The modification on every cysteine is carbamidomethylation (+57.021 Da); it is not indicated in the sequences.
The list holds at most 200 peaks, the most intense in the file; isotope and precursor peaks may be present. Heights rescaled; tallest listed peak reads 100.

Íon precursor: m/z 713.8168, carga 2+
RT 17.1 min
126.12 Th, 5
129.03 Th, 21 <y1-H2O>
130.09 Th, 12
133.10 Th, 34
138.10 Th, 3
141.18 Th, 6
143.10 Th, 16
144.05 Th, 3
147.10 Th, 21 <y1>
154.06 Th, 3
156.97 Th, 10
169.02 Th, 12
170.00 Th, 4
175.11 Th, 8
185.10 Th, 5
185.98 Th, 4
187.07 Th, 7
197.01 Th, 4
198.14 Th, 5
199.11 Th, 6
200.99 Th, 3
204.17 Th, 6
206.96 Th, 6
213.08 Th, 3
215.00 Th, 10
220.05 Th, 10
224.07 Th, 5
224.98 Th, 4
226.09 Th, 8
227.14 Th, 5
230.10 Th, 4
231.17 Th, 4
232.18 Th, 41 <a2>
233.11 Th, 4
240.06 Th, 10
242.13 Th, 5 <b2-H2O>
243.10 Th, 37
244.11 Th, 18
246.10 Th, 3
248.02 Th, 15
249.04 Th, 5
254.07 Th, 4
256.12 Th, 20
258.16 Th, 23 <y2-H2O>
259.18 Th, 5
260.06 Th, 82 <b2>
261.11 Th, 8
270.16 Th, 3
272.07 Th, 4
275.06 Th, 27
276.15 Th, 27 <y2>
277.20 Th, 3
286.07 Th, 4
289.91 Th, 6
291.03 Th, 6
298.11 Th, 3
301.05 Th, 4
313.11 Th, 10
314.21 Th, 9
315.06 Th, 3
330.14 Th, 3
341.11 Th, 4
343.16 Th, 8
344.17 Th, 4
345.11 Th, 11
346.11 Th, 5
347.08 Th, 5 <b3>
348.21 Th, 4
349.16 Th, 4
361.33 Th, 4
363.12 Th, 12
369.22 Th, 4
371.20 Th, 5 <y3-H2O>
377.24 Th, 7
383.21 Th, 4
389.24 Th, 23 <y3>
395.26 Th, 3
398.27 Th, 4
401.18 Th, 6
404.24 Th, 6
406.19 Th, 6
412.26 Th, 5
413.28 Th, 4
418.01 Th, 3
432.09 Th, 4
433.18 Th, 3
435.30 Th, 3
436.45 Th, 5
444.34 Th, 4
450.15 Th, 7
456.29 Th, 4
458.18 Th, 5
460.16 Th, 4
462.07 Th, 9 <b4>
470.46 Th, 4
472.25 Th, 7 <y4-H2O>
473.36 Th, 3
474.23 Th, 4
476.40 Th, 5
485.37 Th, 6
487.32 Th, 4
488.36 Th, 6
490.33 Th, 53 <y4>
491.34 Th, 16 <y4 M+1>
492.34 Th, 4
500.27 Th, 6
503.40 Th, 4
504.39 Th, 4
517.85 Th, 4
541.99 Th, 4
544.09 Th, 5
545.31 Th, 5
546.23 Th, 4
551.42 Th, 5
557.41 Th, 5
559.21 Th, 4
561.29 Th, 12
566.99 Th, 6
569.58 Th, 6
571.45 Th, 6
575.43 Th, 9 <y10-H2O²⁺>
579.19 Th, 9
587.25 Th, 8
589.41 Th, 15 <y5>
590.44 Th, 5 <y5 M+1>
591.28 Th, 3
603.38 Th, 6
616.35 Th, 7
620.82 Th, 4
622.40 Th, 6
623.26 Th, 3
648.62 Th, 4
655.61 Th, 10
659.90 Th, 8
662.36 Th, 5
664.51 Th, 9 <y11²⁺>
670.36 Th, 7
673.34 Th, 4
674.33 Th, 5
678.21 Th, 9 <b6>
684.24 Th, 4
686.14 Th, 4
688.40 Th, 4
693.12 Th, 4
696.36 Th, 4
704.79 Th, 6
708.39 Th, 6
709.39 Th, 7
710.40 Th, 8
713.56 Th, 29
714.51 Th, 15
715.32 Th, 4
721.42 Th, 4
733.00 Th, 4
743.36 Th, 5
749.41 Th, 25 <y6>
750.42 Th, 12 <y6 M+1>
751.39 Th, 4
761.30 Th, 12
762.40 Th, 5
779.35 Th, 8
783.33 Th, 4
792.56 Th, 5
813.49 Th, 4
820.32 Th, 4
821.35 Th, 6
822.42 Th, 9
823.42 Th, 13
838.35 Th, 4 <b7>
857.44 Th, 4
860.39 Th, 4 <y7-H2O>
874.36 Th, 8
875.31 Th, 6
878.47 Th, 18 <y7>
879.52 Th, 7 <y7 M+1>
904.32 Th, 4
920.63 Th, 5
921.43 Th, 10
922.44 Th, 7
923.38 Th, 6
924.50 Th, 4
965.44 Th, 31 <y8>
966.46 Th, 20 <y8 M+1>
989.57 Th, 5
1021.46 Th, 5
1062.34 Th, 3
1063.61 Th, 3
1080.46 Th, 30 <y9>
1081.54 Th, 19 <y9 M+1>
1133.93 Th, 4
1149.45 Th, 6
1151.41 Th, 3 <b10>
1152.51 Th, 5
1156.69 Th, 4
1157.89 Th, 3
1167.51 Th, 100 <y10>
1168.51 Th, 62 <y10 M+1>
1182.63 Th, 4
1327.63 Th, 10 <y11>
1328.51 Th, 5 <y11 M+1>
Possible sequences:
  VCSN(deam)SECVTIEK [99%]
Mods: deamidation on N4 | Chemical formula: C56H95N15O24S2 | Calculated monoisotopic mass: 1425.6116 Da | Backbone bonds with an ion: 11 of 11 | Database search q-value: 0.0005 | Precursor neutral mass: 1425.619 Da

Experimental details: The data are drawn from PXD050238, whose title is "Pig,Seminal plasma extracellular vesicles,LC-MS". In terms of species, the sample is from Sus scrofa domesticus. Extracellular vesicles isolated from seminal plasma by differential ultracentrifugation and 0.22 µm filtration; lysed in 8 M urea, reduced, alkylated, trypsin-digested by FASP; C18 nano-LC with 12-step separation on Orbitrap Fusion, data-dependent MS/MS. Recorded for this sample: strain: Yorkshire; material: seminal plasma extracellular vesicles; extract: ultracentrifugation-isolated vesicles, urea lysis, FASP trypsin digest. Digestion protease: trypsin. Instrument: Orbitrap Fusion; fragmentation: HCD. MS2 resolution: low (0.5 m/z tolerance).